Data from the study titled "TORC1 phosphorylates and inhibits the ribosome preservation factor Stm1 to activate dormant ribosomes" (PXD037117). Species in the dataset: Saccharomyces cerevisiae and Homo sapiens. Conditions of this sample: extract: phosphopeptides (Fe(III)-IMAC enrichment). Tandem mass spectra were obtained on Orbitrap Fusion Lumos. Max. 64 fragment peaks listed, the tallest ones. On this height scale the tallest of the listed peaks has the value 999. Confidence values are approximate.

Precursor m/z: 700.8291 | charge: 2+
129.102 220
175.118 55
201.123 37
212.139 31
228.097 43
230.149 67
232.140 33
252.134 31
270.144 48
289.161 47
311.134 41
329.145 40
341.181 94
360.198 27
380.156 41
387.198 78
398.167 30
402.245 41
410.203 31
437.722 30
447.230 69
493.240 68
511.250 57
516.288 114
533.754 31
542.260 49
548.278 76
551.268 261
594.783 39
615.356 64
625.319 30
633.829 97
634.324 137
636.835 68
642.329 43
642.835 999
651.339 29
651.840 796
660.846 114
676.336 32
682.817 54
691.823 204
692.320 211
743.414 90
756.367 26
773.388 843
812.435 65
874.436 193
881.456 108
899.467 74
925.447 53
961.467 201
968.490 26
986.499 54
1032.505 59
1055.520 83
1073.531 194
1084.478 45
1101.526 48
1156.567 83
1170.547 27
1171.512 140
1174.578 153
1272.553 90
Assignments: 175.12 y1; 212.14 b2-H2O; 230.15 b2; 289.16 y2; 402.25 y3; 516.29 y4; 615.36 y5; 651.84 p-H3PO4++; 691.82 p-H2O++; 692.32 p-NH3++; 743.41 y6; 812.44 y7-H3PO4; 899.47 y8-H3PO4; 986.50 y9-H3PO4; 1073.53 y10-H3PO4; 1084.48 y9; 1171.51 y10; 1174.58 y11-H3PO4; 1272.55 y11
Rank 1: KTSSSS[+79.9663]QVNLNR
Confidence: probable, 85%
Other contenders: KTSSS[+79.9663]SQVNLNR (outside chance, 10%)
The peaks do not settle the modification site.
Elemental formula: C52H94N19O24P